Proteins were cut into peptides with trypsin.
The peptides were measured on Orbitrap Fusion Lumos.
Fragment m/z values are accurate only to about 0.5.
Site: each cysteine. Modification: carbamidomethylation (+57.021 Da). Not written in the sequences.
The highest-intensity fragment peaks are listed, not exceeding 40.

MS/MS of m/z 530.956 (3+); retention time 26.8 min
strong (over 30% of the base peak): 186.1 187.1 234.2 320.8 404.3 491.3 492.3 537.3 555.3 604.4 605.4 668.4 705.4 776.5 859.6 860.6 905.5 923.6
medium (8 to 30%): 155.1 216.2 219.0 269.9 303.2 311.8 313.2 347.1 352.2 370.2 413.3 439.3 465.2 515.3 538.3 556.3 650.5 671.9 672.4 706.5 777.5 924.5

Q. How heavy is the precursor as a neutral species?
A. Result 1589.846 Da; calc: (m/z − 1.00728) × 3.

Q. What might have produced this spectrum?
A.
1. GKGPNTIM[+15.9949]ATLSGLSK | near certain

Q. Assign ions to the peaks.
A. b2 = 186.1; y2-H2O = 216.2; y2 = 234.2; y3 = 347.1; y4 = 404.3; y5 = 491.3; b6-H2O = 537.3; b6 = 555.3; b6 isotope = 556.3; y6 = 604.4; y6 isotope = 605.4; b7-H2O = 650.5; b7 = 668.4; y7 = 705.4; y7 isotope = 706.5; y8 = 776.5; y8 isotope = 777.5; y9 = 923.6; y9 isotope = 924.5

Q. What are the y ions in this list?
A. y2, y3, y4, y5, y6, y7, y8 and y9.

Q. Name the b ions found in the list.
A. b2, b6 and b7.